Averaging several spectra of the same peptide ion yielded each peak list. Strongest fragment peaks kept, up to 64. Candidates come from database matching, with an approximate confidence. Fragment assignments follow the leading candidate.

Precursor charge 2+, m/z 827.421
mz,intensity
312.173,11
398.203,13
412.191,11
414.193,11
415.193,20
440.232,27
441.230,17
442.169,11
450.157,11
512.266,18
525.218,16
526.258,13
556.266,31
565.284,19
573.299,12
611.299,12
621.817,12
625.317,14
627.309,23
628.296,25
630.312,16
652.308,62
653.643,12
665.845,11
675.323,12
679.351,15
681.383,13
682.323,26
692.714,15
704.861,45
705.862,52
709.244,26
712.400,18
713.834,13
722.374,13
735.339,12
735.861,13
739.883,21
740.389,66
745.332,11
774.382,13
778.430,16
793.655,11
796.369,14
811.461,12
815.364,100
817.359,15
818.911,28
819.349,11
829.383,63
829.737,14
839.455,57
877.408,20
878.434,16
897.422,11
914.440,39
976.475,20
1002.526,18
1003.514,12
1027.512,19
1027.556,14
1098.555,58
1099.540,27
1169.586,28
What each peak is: 312.173 is y2; 440.232 is y3; 652.308 is y5; 815.364 is y6; 914.440 is y7; 1027.512 is y8; 1098.555 is y9; 1169.586 is y10; 704.861 is y13^2; 414.193 is b5; 556.266 is b7; 627.309 is b8; 740.389 is b9; 839.455 is b10; 1002.526 is b11; 1099.540 is b12; 897.422 is y7-17; 722.374 is b9-18; 712.400 is a9; 811.461 is a10; 818.911 is prec-17^2; 441.230 is y3 iso1; 1003.514 is b11 iso1
Plausible peptides:
- TGSPAAAALVYPDQHR 99%
Formula: C72H112N22O23
Bonds covered: 11 of 15
Stretches of unproven order: T1-S3, P4-A5, H15-R16

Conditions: The sample was sourced from Zea mays. Fragmentation was carried out by CID.